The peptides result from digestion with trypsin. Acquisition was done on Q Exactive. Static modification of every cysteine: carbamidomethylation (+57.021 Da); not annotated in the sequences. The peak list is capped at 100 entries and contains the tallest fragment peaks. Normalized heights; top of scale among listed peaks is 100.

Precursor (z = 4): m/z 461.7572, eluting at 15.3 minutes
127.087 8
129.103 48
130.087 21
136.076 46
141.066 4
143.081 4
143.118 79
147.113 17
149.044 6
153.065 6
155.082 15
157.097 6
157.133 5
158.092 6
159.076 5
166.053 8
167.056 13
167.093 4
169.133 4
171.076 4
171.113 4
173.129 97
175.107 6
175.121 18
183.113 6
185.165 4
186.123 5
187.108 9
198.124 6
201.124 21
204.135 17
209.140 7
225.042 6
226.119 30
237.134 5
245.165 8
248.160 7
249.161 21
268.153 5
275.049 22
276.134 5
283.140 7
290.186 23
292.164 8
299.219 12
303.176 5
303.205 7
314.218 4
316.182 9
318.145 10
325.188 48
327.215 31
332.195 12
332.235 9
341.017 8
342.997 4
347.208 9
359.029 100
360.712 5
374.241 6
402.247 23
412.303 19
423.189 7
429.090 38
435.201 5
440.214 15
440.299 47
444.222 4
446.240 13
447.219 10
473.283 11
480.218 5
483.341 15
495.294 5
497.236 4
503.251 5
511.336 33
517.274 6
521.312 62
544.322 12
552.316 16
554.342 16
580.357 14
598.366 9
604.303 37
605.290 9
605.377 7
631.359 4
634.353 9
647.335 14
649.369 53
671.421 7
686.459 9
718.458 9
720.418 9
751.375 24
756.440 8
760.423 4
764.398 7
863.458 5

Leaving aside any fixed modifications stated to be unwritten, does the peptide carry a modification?
No, none.

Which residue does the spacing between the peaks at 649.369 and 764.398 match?
The separation is 115.029, consistent with aspartate (D) at residue mass 115.027.

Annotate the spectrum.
{"y1-H2O": 129.10, "y1-NH3": 130.09, "imm. Y": 136.08, "y1": 147.11, "y2-H2O": 186.12, "y2-NH3": 187.11, "y2": 204.14, "internal GPQ": 283.14, "a3": 299.22, "y3-H2O": 314.22, "internal PGY": 318.15, "y6(2+)": 325.19, "b3": 327.22, "a4": 412.30, "internal PQVD": 440.21, "b4": 440.30, "internal PGYK": 446.24, "a5": 483.34, "y4": 495.29, "b5": 511.34, "y5": 552.32, "b6-H2O": 580.36, "b6": 598.37, "y6": 649.37, "b8": 756.44, "y7": 764.40, "y8": 863.46}

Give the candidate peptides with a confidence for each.
RGLIASTGPQVDPGYKGK
How sure: very high